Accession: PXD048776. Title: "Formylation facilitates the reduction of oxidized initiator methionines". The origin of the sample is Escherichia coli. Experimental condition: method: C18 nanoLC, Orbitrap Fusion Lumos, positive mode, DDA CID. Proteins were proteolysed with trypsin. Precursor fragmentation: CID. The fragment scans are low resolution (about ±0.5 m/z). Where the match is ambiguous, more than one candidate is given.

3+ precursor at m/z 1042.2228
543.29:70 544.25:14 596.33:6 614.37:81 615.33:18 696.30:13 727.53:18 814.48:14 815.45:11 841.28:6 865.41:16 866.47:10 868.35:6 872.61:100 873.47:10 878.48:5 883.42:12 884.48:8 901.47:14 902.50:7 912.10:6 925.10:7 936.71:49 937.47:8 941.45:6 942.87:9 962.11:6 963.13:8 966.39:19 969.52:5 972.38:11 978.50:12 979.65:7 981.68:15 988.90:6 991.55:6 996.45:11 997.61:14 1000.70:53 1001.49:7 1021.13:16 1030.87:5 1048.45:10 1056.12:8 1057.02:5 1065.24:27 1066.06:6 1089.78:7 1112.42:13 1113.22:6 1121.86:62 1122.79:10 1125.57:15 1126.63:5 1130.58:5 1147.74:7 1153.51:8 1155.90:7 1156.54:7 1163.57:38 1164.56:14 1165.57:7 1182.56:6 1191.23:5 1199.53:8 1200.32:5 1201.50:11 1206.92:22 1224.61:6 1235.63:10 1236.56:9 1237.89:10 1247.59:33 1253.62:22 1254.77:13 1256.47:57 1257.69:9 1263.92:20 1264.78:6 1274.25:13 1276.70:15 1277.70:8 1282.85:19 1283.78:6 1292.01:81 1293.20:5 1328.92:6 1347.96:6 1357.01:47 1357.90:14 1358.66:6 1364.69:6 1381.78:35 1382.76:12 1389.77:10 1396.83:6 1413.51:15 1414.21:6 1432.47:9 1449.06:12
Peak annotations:
  543.29 y5
  544.25 y5 isotope
  596.33 y6-H2O
  614.37 y6
  615.33 y6 isotope
  696.30 b7-NH3
  727.53 y7
  814.48 y8
  865.41 b9-H2O
  872.61 y17 2+
  883.42 b9
  901.47 y9
  902.50 y9 isotope
  925.10 b19 2+
  936.71 y18 2+
  978.50 b10-H2O
  979.65 b10-H2O isotope
  981.68 b20 2+
  996.45 b10
  1000.70 y20 2+
  1048.45 y10
  1065.24 y21 2+
  1121.86 y22 2+
  1125.57 b11
  1126.63 b11 isotope
  1163.57 y11
  1182.56 b12
  1199.53 b24 2+
  1206.92 y24 2+
  1235.63 b13-H2O
  1253.62 b13
  1254.77 b13 isotope
  1256.47 b25 2+
  1263.92 y25 2+
  1276.70 y12
  1277.70 y12 isotope
  1282.85 b26-H2O 2+
  1292.01 b26 2+
  1357.01 y27 2+
  1364.69 b14-NH3
  1381.78 b14
  1382.76 b14 isotope
  1389.77 y13
  1396.83 b28 2+
  1413.51 y28 2+
  1432.47 b29 2+
  1449.06 y29 2+
Sequences that fit:
1. EVALGENGIIEGAKPGTVLIDM[+15.9949]SSIAPLASR	very high, 99%
Modifications: oxidation on M22
Matched intensity: 71%
Bonds covered: 22 of 30
Protein match: 2-hydroxy-3-oxopropionate reductase (garR, P0ABQ2)
Protein's organism: Escherichia coli
Order not fixed by the main ion series: E1-V2, G5-E6, G8-I9, P15-V18, P27-L28, S30-R31